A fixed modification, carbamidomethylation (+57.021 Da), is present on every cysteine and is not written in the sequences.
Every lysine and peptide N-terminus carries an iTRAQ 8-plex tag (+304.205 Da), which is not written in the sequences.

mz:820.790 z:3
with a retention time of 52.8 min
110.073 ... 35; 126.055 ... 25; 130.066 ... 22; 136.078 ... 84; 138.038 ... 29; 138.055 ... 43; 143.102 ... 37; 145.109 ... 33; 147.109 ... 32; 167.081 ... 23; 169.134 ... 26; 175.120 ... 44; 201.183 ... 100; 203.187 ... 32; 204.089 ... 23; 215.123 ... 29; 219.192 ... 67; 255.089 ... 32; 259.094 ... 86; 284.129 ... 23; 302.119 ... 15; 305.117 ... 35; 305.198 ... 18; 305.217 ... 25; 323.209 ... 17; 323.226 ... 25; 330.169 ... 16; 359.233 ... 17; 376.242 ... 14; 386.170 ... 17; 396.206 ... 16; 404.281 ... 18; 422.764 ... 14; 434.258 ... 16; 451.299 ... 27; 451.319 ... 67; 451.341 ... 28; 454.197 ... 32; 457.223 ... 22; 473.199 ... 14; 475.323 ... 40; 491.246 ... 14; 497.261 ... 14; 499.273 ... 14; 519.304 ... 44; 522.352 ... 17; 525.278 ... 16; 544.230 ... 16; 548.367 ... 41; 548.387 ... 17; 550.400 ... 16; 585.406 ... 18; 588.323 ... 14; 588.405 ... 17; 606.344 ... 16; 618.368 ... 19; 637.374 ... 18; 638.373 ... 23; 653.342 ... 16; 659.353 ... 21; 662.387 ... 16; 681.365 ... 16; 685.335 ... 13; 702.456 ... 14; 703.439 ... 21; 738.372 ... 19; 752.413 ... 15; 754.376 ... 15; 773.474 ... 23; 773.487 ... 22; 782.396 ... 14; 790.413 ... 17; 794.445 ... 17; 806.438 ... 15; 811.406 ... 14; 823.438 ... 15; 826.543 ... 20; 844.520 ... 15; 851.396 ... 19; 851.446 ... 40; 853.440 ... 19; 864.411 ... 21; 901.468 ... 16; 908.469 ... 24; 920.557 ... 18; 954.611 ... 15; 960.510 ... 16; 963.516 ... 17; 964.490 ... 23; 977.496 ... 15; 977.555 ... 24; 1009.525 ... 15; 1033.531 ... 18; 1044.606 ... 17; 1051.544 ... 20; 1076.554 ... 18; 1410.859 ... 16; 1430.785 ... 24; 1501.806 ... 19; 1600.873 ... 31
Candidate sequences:
- VDSMNLSPSAAEQQILLLAR [0.90]
Modifications: only the fixed ones | Chemical formula: C99[13C]7H182N29[15N]O34S | Calculated mass: 2459.3361 Da | Protein's organism: Arachis hypogaea
Peak assignments: 175.120 y_1, 359.233 y_3, 404.281 b_1, 519.304 b_2, 585.406 y_5, 588.323 b_3-H2O, 606.344 b_3, 826.543 y_7, 954.611 y_8, 964.490 b_6, 1033.531 b_7-H2O, 1051.544 b_7

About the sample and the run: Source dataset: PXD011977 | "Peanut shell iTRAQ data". This sample is of Arachis hypogaea origin. Experimental condition: run type: fraction series; material: shell; extract: high-pH reversed-phase peptide fraction; itraq channels: mixed treatment conditions. Protease for the digest: trypsin. Instrument | TripleTOF 5600.